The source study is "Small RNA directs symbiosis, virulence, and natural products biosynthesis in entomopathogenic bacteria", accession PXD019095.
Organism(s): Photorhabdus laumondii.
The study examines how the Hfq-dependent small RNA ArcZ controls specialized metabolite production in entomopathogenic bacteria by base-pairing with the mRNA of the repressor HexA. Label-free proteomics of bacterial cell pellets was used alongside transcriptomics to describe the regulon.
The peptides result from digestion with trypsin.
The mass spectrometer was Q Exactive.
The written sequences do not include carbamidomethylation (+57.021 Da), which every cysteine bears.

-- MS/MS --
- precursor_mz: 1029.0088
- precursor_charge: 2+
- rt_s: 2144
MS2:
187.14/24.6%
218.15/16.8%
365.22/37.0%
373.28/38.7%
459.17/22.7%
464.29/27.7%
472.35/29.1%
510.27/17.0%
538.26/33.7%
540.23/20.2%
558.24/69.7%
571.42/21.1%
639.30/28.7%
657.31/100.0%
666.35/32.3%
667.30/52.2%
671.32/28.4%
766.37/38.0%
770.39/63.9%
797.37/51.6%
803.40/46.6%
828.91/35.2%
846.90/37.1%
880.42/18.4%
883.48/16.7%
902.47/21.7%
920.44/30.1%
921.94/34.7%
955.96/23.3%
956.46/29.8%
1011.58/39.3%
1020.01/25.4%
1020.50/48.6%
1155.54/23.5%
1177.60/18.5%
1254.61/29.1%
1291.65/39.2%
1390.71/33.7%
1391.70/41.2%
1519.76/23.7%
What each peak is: y2 +AK (218.15) | y3 +F (365.22) | y4 +V (464.29) | y6 +SD (666.35) | y7 +H (803.40) | y8 +V (902.47) | y10 +FQ (1177.60) | y11 +N (1291.65) | y12 +V (1390.71) | y13 +E (1519.76) | y14++ +H (828.91) | y16++ +GE (921.94) | b5 (538.26) | b6 +E (667.30) | b7 +V (766.37) | b8 +N (880.42) | b10 +FQ (1155.54) | b11 +V (1254.61) | b14++ +HSD (797.37) | b15++ +V (846.90) | b16++ +F (920.44) | b17++ +A (955.96) | a2 (187.14) | a5 (510.27) | a6 (639.30) | prec-H2O++ (1020.01) | prec-NH3++ (1020.50) | b17++ 13C (956.46) | y12 13C (1391.70)
First choice: TIGEHEVNFQVHSDVFAK (prob. 0.99)
Precursor error: +0.8 ppm | Bonds covered: 13 of 17 | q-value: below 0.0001 | From protein: Large ribosomal subunit protein bL9 (rplI, Q7MYU9) | Protein's organism: Photorhabdus laumondii | Neutral mass: 2056.003 Da | Order not fixed by the main ion series: T1-I2, G3-E4, F9-Q10, S13-D14